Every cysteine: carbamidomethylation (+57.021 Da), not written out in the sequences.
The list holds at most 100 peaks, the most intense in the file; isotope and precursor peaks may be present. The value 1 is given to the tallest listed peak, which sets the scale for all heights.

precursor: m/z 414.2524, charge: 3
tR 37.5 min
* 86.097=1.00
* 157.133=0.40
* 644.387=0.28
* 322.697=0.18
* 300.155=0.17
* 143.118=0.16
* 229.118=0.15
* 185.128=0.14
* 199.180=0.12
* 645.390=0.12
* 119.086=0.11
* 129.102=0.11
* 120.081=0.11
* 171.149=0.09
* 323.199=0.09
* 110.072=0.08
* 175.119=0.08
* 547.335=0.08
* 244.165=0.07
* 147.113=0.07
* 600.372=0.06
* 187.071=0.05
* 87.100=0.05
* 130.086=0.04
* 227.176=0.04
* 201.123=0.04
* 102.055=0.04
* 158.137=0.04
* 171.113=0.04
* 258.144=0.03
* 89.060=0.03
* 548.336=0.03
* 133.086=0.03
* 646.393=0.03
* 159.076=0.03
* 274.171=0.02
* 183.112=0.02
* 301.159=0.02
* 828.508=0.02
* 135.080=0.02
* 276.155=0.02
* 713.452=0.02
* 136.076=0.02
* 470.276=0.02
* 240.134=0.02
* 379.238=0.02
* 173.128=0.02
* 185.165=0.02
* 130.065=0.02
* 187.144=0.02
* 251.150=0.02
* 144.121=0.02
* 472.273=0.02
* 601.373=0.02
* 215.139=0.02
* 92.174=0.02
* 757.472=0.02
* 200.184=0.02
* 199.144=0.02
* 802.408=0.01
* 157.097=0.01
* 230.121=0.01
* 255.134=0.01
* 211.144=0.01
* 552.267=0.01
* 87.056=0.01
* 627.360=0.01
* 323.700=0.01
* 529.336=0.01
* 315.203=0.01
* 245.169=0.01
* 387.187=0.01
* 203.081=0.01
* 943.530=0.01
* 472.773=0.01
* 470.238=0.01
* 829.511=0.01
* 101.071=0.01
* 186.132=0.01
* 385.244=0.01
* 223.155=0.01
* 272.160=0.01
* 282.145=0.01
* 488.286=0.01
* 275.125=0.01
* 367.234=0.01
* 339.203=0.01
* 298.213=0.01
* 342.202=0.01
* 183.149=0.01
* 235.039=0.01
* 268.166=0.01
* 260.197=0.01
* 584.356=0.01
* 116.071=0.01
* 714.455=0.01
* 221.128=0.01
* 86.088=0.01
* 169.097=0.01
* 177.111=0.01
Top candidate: ALLDALPPFKR
ID confidence: 99%
Modified residues: none
Molecular formula: C59H97N15O14
Calculated monoisotopic mass: 1239.7339 Da
Share of listed intensity explained: 69%
Bonds covered: 7 of 10
Taxon: Aliivibrio salmonicida
Residues the ladder does not order: A1-L2, P8-K10
What each peak is:
m/z 86.10: L/I immonium
m/z 87.10: L/I immonium 13C
m/z 120.08: F immonium
m/z 157.13: a2+
m/z 158.14: a2+ 13C
m/z 159.08: int(DA-CO)
m/z 175.12: y1+
m/z 183.15: int(LP-CO)
m/z 185.13: b2+
m/z 186.13: b2+ 13C
m/z 187.07: int(DA)
m/z 199.18: int(LL-CO)
m/z 200.18: int(LL-CO) 13C
m/z 201.12: int(LD-CO)
m/z 211.14: int(LP)
m/z 227.18: int(LL)
m/z 229.12: int(LD)
m/z 230.12: int(LD) 13C
m/z 274.17: y4++
m/z 298.21: b3+
m/z 300.16: int(LDA)
m/z 301.16: int(LDA) 13C
m/z 322.70: y5++
m/z 323.20: y5++ 13C
m/z 323.70: y5++ 13C2
m/z 342.20: int(LLD)
m/z 379.24: y6++
m/z 470.28: int(PPFK)
m/z 472.27: y8++
m/z 472.77: y8++ 13C
m/z 547.34: y4+
m/z 548.34: y4+ 13C
m/z 627.36: y5-NH3+
m/z 644.39: y5+
m/z 645.39: y5+ 13C
m/z 646.39: y5+ 13C2
m/z 757.47: y6+
m/z 828.51: y7+
m/z 829.51: y7+ 13C
m/z 943.53: y8+

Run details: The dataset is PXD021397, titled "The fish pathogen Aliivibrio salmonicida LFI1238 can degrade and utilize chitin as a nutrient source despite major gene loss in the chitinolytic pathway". Taxon: Aliivibrio salmonicida LFI1238. The sample: strain: LFI1238; medium: minimal medium with 1% beta-chitin as sole carbon source; time: mid-exponential phase. Proteins were digested with trypsin. The spectra come from Q Exactive, and fragmentation was by HCD.